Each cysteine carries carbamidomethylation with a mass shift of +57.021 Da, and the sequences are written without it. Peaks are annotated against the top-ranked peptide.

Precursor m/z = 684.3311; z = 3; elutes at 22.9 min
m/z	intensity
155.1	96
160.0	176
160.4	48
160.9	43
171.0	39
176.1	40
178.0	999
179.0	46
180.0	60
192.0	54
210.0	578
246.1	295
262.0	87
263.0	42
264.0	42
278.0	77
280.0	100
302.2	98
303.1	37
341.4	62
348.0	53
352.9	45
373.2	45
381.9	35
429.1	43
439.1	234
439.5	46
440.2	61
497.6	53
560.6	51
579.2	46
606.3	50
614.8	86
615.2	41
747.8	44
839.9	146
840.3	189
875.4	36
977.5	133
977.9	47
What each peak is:
614.8: y10^2+
747.8: y12^2+ +HE
839.9: y14^2+ +PS
875.4: y15^2+ +A
155.1: b2 +PG
302.2: b3 +F
373.2: b4 +A
977.5: y17^2+ or y8-NH3
Proposed sequence: PGFAPSHEPHHCTPARPR
Probability: 99%
Next best: -
PTMs: only the fixed ones
Molecular formula: C89H131N31O24S
Error: +0.5 ppm
Bond coverage: 5 of 17
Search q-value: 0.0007

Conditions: Protease used: trypsin. Fragmentation was done with HCD. MS2 resolution: low (0.5 m/z tolerance).